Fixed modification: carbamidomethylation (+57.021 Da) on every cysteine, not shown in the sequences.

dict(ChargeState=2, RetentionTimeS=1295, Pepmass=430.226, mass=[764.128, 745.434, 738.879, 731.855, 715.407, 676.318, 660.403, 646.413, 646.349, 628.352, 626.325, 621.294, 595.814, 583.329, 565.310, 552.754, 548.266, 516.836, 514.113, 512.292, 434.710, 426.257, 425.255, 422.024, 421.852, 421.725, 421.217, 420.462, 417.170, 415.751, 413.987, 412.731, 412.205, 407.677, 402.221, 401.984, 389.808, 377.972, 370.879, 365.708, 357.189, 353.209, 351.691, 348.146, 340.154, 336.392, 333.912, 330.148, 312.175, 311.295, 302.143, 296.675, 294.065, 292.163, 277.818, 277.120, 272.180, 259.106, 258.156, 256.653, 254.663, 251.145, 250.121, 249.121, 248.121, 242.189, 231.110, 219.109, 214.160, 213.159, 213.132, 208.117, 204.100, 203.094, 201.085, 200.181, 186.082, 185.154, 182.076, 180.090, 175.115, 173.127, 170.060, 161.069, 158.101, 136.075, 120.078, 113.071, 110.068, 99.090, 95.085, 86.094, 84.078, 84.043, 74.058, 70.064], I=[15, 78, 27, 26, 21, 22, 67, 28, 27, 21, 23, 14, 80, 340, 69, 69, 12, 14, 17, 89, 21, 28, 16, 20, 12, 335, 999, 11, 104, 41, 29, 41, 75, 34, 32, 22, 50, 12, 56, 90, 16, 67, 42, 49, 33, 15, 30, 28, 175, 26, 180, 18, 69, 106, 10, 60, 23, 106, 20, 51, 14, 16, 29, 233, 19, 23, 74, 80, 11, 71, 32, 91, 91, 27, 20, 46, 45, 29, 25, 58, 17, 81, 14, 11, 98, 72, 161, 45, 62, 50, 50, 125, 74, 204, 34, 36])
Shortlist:
- EFASLHR [highly likely, 95%]
Modified residues: none
Theoretical neutral mass: 858.4348 Da
Bonds covered: 5 of 6
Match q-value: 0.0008
Source protein: ATP synthase subunit d, mitochondrial (L484_014126, W9SNX9)
Position in protein: 36-42
Peak assignments:
312.18: y2
425.26: y3
512.29: y4
256.65: y4++
583.33: y5
292.16: y5++
365.71: y6++
277.12: b2
548.27: b5
565.31: y5-H2O
357.19: y6-NH3++
259.11: b2-H2O
330.15: b3-H2O
417.17: b4-H2O
249.12: a2
421.22: prec-H2O++
84.04: imm E-H2O
86.09: imm L/I
120.08: imm F

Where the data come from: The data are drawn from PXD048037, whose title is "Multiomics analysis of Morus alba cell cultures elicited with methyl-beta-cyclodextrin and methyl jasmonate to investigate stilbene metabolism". Source species: Morus alba. Lyophilized cells washed, phenol protein extraction, methanol/ammonium acetate precipitation, trypsin digestion, C18 cleanup; Agilent 1290 UHPLC with AdvanceBio Peptide mapping column, 3-40% ACN gradient, 6550 iFunnel Q-TOF, Auto MS/MS top 20, label-free. The peptides come from proteins digested with trypsin. Instrument = 6550 iFunnel Q-TOF LC/MS; fragmentation = CID.